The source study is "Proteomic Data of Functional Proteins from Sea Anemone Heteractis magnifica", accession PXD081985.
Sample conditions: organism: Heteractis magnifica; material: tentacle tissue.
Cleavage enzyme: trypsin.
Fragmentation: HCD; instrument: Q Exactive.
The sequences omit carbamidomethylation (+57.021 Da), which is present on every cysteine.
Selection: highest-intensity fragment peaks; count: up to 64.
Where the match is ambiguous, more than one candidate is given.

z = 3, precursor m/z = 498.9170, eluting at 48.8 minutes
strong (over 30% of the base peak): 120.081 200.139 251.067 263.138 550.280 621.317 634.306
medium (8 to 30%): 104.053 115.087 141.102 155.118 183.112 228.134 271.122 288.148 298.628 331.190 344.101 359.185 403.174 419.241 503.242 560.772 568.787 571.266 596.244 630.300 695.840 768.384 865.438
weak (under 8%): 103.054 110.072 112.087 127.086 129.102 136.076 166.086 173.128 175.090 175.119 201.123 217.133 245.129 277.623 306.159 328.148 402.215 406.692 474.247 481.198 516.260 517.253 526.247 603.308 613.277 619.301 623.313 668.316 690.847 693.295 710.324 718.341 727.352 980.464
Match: NIMRDPFAMRPF [confident]
Matched intensity: 65%; Stretches of unproven order: none
Peak identities:
m/z 104.053: Imm-M
m/z 112.087: Imm-R-NH3
m/z 120.081: Imm-F
m/z 166.086: y1
m/z 200.139: a2
m/z 228.134: b2
m/z 245.129: y2-H2O
m/z 263.138: y2
m/z 288.148: internal-MR
m/z 359.185: internal-AMR
m/z 402.215: y3-NH3
m/z 403.174: internal-MRD
m/z 419.241: y3
m/z 516.260: internal-IMRD
m/z 550.280: y4
m/z 568.787: y9++
m/z 603.308: internal-PFAMR
m/z 613.277: b5-NH3
m/z 621.317: y5
m/z 630.300: b5
m/z 634.306: y10++
m/z 690.847: y11++
m/z 710.324: b6-NH3
m/z 727.352: b6
m/z 768.384: y6
m/z 865.438: y7
m/z 980.464: y8